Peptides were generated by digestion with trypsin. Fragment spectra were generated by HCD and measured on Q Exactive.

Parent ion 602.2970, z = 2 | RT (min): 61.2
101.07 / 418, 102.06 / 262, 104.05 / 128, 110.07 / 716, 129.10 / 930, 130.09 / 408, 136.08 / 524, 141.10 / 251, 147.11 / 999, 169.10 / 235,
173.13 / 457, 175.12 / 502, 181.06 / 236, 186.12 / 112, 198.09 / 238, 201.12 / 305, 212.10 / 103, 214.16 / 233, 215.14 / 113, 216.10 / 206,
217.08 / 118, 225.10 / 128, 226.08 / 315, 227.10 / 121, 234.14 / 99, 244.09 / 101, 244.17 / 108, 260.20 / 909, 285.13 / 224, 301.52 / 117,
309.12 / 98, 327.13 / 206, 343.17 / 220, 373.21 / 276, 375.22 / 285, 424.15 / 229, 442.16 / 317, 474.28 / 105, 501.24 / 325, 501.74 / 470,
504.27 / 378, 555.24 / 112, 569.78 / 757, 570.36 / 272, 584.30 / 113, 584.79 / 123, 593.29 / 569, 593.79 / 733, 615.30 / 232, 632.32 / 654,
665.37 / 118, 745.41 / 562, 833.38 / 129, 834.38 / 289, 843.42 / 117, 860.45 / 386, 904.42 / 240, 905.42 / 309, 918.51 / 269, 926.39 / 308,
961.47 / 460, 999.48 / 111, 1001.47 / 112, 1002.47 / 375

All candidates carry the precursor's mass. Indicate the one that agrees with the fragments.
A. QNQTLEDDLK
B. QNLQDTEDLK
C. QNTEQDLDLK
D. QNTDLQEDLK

Best fit: D
Matched ions (b and y): 4 for A, 5 for B, 5 for C and 9 for D.

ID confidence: 99%
What each peak is: 101.07 -> a1 | 102.06 -> imm. E | 129.10 -> y1-H2O | 130.09 -> y1-NH3 | 147.11 -> y1 | 198.09 -> int(NT-H2O) | 216.10 -> int(NT) | 217.08 -> int(TD) | 225.10 -> b2-H2O | 226.08 -> b2-NH3 | 260.20 -> y2 | 327.13 -> b3-NH3 | 373.21 -> y6++ | 375.22 -> y3 | 442.16 -> b4-NH3 | 504.27 -> y4 | 555.24 -> b5-NH3 | 593.29 -> prec-H2O++ | 593.79 -> prec-NH3++ | 615.30 -> y5-NH3 | 632.32 -> y5 | 745.41 -> y6 | 843.42 -> y7-NH3 | 860.45 -> y7 | 926.39 -> b8-H2O | 961.47 -> y8